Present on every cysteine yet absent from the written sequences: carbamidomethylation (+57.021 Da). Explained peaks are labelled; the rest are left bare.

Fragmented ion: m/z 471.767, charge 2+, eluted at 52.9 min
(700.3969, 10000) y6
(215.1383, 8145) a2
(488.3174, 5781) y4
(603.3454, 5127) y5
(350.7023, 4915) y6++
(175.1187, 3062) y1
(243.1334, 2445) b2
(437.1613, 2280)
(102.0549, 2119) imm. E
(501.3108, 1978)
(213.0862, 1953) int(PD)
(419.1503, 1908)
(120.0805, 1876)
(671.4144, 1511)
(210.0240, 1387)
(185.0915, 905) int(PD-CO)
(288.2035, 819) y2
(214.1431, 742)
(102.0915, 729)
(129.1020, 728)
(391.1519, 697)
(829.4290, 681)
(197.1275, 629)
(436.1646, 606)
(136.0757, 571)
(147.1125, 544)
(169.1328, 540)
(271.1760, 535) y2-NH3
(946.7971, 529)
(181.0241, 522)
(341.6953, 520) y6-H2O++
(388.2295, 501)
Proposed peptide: LEPDSILR (confidence 65%) or IEPDSILR (confidence 30%)

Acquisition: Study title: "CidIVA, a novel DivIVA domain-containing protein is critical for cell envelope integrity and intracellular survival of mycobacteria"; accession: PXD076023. Recorded for this sample: organism: Mycobacterium smegmatis; material: cell lysate immunoprecipitate; treatment: anti-FLAG pull-down; time: 12 h growth. Digestion protease: trypsin. Instrument: orbitrap, HCD.